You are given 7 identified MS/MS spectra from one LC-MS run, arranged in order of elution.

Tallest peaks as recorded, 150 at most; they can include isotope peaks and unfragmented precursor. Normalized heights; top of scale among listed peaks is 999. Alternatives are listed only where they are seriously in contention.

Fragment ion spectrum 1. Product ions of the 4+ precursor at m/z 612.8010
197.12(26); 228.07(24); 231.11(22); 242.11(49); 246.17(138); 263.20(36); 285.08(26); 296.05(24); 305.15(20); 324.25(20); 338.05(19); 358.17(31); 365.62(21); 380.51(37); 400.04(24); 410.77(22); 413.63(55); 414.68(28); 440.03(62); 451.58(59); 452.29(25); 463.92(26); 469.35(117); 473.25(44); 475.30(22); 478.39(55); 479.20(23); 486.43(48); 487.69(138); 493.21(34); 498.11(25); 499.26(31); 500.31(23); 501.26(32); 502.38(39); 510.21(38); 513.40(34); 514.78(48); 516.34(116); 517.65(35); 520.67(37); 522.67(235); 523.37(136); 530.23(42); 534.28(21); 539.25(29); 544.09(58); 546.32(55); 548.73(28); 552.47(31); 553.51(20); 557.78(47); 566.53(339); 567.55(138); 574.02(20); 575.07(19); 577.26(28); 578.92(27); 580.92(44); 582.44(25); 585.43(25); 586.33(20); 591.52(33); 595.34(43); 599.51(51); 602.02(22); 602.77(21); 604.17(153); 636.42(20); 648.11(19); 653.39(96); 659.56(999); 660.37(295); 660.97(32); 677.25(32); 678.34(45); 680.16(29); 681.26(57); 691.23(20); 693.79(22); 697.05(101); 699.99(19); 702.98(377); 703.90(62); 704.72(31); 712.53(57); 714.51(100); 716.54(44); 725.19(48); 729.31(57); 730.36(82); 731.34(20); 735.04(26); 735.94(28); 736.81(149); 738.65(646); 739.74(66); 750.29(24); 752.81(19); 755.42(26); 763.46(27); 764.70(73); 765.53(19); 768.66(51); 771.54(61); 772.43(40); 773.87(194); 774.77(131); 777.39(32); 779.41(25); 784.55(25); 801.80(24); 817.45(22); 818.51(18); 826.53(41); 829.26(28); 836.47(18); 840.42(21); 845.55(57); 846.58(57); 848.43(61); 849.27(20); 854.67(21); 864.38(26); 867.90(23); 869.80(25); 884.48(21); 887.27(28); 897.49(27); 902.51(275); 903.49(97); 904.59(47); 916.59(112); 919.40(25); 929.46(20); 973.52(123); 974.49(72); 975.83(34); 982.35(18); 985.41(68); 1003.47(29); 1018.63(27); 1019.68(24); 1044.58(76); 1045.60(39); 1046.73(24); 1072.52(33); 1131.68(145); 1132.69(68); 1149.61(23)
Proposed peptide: KLPIFDGMAASPEPMHDIHDAR (almost certain, 99%)
Fragment ions: 659.56: y11++, 738.65: y13++, 702.98: y12++, 566.53: b11++, 902.51: b8+, 522.67: b10++, 773.87: y14++, 1131.68: b11+, 487.69: b9++, 246.17: y2+, 973.52: b9+, 516.34: y14+++, 916.59: y17-H2O++, 697.05: b19+++, 714.51: b6+, 903.49: b8+ M+1, 974.49: b9+ M+1, 1132.69: b11+ M+1, 771.54: b7+, 599.51: b5+

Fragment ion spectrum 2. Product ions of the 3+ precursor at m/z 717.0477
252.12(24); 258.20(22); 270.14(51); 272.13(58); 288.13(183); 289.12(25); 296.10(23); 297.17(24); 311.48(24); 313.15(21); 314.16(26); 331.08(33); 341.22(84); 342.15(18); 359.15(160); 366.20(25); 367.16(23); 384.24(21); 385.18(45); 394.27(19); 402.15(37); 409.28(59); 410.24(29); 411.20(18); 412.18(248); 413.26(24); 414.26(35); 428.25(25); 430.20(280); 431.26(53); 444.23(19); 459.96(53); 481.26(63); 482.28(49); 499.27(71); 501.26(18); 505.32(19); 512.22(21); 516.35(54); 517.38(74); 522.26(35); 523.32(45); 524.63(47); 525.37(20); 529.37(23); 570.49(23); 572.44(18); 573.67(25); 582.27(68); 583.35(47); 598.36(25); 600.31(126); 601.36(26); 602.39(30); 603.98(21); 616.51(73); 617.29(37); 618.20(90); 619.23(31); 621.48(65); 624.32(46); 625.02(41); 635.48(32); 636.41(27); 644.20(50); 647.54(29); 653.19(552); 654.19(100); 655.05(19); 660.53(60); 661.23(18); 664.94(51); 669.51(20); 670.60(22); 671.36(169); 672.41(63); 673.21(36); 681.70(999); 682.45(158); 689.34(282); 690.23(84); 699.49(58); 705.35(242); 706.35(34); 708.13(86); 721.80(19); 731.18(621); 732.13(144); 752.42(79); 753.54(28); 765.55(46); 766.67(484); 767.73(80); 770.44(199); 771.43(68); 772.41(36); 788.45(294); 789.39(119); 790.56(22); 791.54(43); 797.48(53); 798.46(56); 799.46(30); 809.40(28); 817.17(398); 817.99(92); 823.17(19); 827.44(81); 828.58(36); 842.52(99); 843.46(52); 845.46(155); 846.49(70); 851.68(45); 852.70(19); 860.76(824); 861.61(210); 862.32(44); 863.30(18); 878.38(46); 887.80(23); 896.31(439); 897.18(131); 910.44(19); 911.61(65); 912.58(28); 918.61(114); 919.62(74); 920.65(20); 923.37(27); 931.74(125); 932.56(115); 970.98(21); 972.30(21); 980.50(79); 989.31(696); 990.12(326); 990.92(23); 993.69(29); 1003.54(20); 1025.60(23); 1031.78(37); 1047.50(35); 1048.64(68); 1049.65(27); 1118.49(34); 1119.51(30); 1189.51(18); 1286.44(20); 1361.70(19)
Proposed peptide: TADAASTAVGGTDLPTVVLHPR (almost certain, 99%)
Fragment ions: 681.70: y13++, 860.76: y17++, 989.31: y20++, 731.18: y14++, 653.19: y12++, 766.67: y15++, 896.31: y18++, 817.17: y16++, 788.45: b9+, 689.34: b8+, 430.20: b5+, 412.18: b5-H2O+, 770.44: b9-H2O+, 288.13: b3+, 671.36: b8-H2O+, 359.15: b4+, 845.46: b10+, 600.31: b7-H2O+, 931.74: y19++, 789.39: b9+ M+1, 918.61: y8+, 618.20: b7+, 341.22: b4-H2O+, 690.23: b8+ M+1, 827.44: b10-H2O+, 919.62: y8+ M+1, 499.27: b6-H2O+, 846.49: b10+ M+1, 771.43: b9-H2O+ M+1, 409.28: y3+, 272.13: y2+, 431.26: b5+ M+1, 270.14: b3-H2O+, 828.58: b10-H2O+ M+1, 522.26: y4+, 1118.49: b13+, 619.23: b7+ M+1, 1119.51: b13+ M+1, 601.36: b7-H2O+ M+1, 413.26: b5-H2O+ M+1, 1003.54: b12+

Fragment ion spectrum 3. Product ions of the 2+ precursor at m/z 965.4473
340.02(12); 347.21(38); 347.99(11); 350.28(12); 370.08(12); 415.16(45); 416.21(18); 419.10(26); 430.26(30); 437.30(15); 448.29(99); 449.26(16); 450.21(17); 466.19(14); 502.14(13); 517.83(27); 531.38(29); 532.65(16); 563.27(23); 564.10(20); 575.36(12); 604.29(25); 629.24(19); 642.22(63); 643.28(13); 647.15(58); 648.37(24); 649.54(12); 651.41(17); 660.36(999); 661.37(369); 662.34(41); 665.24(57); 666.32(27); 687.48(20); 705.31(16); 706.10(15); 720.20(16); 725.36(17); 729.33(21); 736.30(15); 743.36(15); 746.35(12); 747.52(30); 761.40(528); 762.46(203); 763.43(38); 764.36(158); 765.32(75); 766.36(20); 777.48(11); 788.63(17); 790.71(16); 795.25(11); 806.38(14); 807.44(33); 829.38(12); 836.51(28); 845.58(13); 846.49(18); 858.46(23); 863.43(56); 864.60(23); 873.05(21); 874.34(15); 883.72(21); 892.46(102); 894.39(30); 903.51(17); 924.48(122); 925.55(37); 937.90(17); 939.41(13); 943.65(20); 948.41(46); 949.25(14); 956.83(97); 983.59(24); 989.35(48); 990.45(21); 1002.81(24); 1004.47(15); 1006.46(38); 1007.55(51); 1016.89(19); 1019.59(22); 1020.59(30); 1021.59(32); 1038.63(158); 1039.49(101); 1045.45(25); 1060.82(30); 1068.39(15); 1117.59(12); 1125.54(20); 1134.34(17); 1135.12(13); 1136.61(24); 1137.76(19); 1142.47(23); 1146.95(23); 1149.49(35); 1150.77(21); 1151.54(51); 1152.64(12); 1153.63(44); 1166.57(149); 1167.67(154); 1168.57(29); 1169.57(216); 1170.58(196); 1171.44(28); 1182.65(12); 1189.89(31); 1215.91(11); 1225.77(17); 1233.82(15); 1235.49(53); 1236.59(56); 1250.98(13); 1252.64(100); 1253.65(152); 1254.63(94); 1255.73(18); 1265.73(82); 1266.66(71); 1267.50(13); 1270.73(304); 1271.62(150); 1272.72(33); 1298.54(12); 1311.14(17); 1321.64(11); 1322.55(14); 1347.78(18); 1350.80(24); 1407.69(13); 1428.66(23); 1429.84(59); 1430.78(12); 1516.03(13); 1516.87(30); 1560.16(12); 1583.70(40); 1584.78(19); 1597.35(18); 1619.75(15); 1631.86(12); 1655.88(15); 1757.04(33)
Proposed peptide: DALDSYVQNYTPDTATR (almost certain, 99%)
Fragment ions: 660.36: y6+, 761.40: y7+, 661.37: y6+ M+1, 1270.73: b11+, 1169.57: b10+, 762.46: y7+ M+1, 1170.58: b10+ M+1, 1038.63: y9+, 764.36: b7+, 1253.65: b11-NH3+, 1271.62: b11+ M+1, 1166.57: y10+, 924.48: y8+, 892.46: b8+, 1039.49: y9+ M+1, 1252.64: b11-H2O+, 448.29: y4+, 1254.63: b11-NH3+ M+1, 1265.73: y11+, 765.32: b7+ M+1, 1266.66: y11+ M+1, 665.24: b6+, 1151.54: b10-H2O+, 415.16: b4+, 1583.70: b14+, 1006.46: b9+, 347.21: y3+, 925.55: y8+ M+1, 1149.49: y10-NH3+, 1021.59: y9-NH3+, 1020.59: y9-H2O+, 430.26: y4-H2O+, 666.32: b6+ M+1, 563.27: y5+, 1428.66: y12+, 1584.78: b14+ M+1, 416.21: b4+ M+1, 449.26: y4+ M+1, 1152.64: b10-H2O+ M+1

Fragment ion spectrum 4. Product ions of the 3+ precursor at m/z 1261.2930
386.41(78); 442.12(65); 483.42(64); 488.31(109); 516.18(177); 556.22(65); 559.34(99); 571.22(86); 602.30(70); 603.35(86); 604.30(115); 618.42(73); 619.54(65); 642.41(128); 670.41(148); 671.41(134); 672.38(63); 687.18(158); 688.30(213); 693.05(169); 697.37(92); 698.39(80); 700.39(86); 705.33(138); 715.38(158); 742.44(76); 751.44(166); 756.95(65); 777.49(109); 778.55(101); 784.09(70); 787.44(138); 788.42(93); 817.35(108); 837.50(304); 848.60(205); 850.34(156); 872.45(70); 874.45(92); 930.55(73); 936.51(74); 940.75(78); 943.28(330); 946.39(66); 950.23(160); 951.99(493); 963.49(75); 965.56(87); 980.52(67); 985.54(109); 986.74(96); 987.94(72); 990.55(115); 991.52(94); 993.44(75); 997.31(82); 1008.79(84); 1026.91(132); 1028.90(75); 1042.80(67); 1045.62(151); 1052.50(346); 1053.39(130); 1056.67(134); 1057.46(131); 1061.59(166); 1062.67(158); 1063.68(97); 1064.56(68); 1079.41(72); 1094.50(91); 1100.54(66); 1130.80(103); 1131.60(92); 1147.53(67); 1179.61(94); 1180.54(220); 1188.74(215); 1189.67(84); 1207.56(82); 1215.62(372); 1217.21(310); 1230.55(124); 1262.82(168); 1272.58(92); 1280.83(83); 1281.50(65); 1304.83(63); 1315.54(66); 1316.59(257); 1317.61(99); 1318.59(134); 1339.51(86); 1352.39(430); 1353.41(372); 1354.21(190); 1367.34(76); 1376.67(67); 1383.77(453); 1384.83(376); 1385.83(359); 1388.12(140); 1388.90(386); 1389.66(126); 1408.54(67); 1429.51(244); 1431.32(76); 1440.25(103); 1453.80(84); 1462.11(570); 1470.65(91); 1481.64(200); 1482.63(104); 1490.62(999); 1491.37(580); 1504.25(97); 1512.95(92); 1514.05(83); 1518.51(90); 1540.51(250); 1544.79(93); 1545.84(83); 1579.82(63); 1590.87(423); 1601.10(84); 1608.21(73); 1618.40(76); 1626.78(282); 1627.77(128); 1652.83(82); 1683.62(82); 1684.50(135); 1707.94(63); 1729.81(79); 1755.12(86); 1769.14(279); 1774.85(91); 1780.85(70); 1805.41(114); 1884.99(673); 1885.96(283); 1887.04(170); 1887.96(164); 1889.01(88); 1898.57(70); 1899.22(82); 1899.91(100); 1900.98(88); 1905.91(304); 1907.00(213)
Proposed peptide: VFGNDATVGFAGSQGNFQLNVFKPVMAHAC[Carbamidomethyl]LESIR (highly likely, 90%)
Fragment ions: 1383.77: y12+, 1352.39: y24++, 1384.83: y12+ M+1, 688.30: b7-NH3+, 848.60: y7+, 516.18: b5-NH3+, 1061.59: b11-H2O+, 787.44: b8-NH3+, 705.33: b7+, 1056.67: y9+, 604.30: b6+, 990.55: b10-H2O+, 777.49: y6+, 985.54: y8+, 1130.80: y19++, 936.51: y16++, 1079.41: b11+, 1780.85: b18-NH3+, 1408.54: b15+, 980.52: a10+

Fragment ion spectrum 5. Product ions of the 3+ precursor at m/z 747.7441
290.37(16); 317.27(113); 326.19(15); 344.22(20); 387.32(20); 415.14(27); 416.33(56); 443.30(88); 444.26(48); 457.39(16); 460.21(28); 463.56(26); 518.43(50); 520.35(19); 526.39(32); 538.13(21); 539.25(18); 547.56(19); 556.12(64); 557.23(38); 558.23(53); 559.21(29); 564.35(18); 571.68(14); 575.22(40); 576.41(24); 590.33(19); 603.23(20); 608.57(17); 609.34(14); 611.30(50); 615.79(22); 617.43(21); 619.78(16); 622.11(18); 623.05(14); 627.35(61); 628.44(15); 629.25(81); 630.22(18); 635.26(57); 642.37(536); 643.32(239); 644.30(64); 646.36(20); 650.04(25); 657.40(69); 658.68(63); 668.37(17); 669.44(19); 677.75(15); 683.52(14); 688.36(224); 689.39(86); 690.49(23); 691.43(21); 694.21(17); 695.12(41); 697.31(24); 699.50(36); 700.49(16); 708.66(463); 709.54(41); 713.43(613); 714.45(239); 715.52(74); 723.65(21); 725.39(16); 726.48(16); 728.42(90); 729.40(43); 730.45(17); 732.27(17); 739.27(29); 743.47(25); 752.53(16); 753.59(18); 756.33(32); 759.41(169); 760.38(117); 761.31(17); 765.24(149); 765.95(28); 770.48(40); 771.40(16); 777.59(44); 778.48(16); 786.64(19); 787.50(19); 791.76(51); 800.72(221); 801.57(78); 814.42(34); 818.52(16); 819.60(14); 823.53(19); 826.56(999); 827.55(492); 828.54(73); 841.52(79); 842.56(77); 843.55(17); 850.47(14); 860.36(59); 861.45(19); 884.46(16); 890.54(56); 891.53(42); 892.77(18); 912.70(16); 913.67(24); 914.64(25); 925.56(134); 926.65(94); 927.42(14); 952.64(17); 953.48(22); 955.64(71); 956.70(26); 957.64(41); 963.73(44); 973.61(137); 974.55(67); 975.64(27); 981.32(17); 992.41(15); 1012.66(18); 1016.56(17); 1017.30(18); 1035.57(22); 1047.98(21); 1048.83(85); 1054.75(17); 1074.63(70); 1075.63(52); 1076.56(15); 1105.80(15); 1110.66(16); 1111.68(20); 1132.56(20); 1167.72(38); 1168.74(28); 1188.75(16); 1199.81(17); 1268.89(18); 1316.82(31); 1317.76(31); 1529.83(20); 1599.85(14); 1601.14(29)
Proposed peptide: AM[Oxidation]LQDIATLTGGQVIAPEVGLK (almost certain, 99%)
Fragment ions: 826.56: y8+, 713.43: y7+, 642.37: y6+, 827.55: y8+ M+1, 708.66: b14++, 714.45: y7+ M+1, 643.32: y6+ M+1, 688.36: b6+, 800.72: b16++, 759.41: b7+, 765.24: b15++, 973.61: b9+, 925.56: y9+, 317.27: y3+, 926.65: y9+ M+1, 443.30: b4-NH3+, 689.39: b6+ M+1, 1074.63: b10+, 974.55: b9+ M+1, 860.36: b8+, 416.33: y4+, 558.23: b5-NH3+, 1075.63: b10+ M+1, 777.59: y16++, 575.22: b5+, 1167.72: y12+, 1317.76: b13+ M+1, 1316.82: b13+, 460.21: b4+, 1168.74: y12+ M+1, 861.45: b8+ M+1

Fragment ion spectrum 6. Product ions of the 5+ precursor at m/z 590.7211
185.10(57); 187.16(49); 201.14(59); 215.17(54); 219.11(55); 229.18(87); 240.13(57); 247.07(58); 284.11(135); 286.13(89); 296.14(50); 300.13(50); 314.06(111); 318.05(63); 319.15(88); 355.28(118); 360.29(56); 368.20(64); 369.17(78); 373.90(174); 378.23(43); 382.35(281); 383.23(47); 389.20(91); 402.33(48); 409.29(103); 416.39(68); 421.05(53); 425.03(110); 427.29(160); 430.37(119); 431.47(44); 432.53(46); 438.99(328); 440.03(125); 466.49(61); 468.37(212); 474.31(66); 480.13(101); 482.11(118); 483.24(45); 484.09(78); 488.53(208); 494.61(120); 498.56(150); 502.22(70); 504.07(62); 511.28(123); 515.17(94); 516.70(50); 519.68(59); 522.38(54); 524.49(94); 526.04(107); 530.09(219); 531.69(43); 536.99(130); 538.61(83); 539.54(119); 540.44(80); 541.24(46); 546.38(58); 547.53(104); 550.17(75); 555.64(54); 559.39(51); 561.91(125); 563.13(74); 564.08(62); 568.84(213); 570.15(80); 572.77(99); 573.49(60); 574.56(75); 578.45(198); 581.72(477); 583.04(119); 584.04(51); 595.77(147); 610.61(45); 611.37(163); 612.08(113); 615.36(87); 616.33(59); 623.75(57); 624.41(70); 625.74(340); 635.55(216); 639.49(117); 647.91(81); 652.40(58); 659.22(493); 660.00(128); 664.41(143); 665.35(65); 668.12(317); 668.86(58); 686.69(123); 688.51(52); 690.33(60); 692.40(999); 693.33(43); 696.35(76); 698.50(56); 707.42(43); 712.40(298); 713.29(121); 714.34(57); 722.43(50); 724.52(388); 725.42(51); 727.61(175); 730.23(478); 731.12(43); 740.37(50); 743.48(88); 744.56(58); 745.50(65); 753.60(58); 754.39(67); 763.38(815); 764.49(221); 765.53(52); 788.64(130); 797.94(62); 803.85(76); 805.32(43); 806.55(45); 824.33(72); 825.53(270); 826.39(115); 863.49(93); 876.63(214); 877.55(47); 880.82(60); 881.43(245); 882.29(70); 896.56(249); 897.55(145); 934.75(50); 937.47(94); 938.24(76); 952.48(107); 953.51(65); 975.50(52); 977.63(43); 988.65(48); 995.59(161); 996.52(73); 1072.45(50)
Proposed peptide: LHGIENVLVTLGGAGALLVTEHDAWHAR (almost certain, 99%)
Fragment ions: 692.40: y20+++, 763.38: b7+, 659.22: y19+++, 724.52: y12++, 625.74: y18+++, 438.99: b8++, 668.12: y11++, 382.35: b7++, 764.49: b7+ M+1, 876.63: b8+, 488.53: b9++, 611.37: y10++, 664.41: b6+, 788.64: y14++, 561.91: y9++, 937.47: y18++, 665.35: b6+ M+1, 975.50: b9+, 877.55: b8+ M+1

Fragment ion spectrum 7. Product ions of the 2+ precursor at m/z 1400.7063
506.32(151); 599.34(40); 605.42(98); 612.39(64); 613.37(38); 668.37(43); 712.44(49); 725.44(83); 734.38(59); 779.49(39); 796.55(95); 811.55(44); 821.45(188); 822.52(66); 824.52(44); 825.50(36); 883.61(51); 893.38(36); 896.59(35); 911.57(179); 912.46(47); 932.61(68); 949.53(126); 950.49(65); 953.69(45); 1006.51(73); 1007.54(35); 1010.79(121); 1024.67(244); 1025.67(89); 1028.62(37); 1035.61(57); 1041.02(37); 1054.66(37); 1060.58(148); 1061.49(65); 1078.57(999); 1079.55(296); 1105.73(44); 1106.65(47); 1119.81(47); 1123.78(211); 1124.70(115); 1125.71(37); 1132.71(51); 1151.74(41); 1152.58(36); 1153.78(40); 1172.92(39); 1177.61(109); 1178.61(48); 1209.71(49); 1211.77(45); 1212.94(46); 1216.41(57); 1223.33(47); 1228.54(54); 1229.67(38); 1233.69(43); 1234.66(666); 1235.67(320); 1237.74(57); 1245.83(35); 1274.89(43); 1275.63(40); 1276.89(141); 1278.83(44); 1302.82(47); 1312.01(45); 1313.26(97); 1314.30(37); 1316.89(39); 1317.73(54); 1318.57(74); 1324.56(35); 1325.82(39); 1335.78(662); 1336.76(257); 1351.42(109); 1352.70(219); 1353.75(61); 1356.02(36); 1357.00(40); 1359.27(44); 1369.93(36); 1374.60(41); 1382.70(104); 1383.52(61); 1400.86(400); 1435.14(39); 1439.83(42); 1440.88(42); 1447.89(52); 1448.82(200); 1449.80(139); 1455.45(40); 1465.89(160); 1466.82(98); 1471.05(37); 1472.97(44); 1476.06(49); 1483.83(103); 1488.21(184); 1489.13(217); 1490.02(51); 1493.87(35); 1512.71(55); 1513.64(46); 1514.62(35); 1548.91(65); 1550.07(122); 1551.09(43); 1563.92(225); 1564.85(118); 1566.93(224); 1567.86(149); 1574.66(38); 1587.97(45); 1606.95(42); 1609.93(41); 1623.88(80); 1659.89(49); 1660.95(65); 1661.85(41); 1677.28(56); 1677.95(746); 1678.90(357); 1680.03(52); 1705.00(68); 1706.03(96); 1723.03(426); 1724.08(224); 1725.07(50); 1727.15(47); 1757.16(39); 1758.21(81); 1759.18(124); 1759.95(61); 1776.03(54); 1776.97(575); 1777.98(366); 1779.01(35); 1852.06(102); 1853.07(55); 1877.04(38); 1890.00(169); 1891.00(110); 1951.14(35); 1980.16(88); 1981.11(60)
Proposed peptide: AQILADLADIVNDITGVEQSEVTEEK (almost certain, 99%)
Fragment ions: 1078.57: y9+, 1677.95: y15+, 1234.66: y11+, 1335.78: y12+, 1776.97: y16+, 1723.03: b17+, 1777.98: y16+ M+1, 1678.90: y15+ M+1, 1235.67: y11+ M+1, 1079.55: y9+ M+1, 1336.76: y12+ M+1, 1024.67: b10+, 1563.92: y14+, 1724.08: b17+ M+1, 1566.93: b15+, 1352.70: b13+, 1123.78: b11+, 1448.82: y13+, 821.45: y7+, 911.57: b9+, 1890.00: y17+, 1465.89: b14+, 506.32: y4+, 1567.86: b15+ M+1, 1060.58: y9-H2O+, 1449.80: y13+ M+1, 949.53: y8+, 1564.85: y14+ M+1, 1124.70: b11+ M+1, 1891.00: y17+ M+1, 1177.61: y10+, 1852.06: b18+, 1466.82: b14+ M+1, 605.42: y5+, 1706.03: b17-NH3+, 796.55: b8+, 1025.67: b10+ M+1, 1980.16: b19+, 725.44: b7+, 1623.88: b16+, 932.61: y8-NH3+, 1705.00: b17-H2O+, 822.52: y7+ M+1, 950.49: y8+ M+1, 1548.91: b15-H2O+, 612.39: b6+, 1353.75: b13+ M+1, 1981.11: b19+ M+1, 734.38: y6+, 1237.74: b12+, 1853.07: b18+ M+1, 1317.73: y12-H2O+, 1447.89: b14-H2O+, 883.61: a9+, 1659.89: y15-H2O+, 1209.71: a12+, 1178.61: y10+ M+1, 912.46: b9+ M+1, 1106.65: b11-NH3+, 1105.73: b11-H2O+, 1606.95: b16-NH3+, 779.49: b8-NH3+

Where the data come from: The sample under study is from Cutibacterium granulosum DSM 20700. The protease used was trypsin. The measurements used Orbitrap Fusion Lumos as the mass spectrometer and CID for fragmentation. Fragment masses are of low resolution, good to about 0.5 m/z.